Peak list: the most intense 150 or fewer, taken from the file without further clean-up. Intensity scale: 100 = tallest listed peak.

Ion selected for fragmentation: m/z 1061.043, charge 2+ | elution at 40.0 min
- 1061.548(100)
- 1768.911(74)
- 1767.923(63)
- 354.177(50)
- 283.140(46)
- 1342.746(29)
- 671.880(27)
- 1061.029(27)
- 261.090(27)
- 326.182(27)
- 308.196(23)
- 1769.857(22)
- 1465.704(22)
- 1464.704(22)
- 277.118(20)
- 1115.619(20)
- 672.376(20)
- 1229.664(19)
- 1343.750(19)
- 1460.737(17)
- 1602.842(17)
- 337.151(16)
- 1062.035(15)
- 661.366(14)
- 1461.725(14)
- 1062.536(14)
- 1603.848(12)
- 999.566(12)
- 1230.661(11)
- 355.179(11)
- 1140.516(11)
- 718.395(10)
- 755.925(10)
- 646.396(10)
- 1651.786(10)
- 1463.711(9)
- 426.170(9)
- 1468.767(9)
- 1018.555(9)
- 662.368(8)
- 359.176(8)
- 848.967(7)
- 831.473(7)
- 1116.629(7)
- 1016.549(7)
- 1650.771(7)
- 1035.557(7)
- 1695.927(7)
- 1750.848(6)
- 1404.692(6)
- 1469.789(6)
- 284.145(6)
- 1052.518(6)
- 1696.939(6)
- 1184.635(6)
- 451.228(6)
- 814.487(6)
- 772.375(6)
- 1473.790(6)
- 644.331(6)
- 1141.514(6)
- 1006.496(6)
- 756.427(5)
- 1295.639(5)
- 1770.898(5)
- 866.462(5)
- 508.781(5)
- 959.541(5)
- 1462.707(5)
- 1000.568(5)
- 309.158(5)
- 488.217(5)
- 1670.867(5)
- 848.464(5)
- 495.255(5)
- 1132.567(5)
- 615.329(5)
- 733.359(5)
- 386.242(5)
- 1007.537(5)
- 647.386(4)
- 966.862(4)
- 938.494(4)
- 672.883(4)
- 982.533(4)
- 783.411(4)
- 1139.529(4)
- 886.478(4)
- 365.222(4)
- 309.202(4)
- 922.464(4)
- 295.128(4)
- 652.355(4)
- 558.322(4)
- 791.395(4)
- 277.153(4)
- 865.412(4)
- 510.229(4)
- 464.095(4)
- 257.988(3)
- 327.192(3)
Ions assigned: 277.12: y2-H2O, 283.14: b3, 284.15: b3 M+1, 295.13: y2, 308.20: internal-PPI, 309.20: internal-PPI M+1, 326.18: a4, 337.15: b4-NH3, 354.18: b4, 355.18: b4 M+1, 359.18: internal-NIM, 426.17: y3, 451.23: b5, 488.22: internal-NIME, 644.33: b7-NH3, 661.37: b7, 662.37: b7 M+1, 718.40: b8, 886.48: b10, 982.53: b11-NH3, 999.57: b11, 1000.57: b11 M+1, 1052.52: parent-NH3++, 1184.64: b13, 1460.74: y14, 1468.77: b16, 1670.87: y16, 1695.93: b18, 1696.94: b18 M+1, 1750.85: y17-NH3, 1767.92: y17
Peptide call: ANPAPPIGPALGQQGVNIMEF
Confidence: 0.99
Modified residues: none
Theoretical neutral mass: 2120.0725 Da
Protein match: Large ribosomal subunit protein uL11 (rplK, Q1D7U7)
Species: Myxococcus xanthus
Precursor neutral mass: 2120.071 Da
Peptide ends: one end was not made by the enzyme
Order taken from the database: A1-P3, P6-I7, P9-A10, G12-Q13, Q14-V16, N17-I18, E20-F21

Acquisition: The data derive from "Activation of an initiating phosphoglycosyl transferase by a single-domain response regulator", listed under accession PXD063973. The material is from Myxococcus xanthus DK 1622. The sample was digested using trypsin. Note that the data were acquired on Orbitrap Exploris 480 with HCD fragmentation.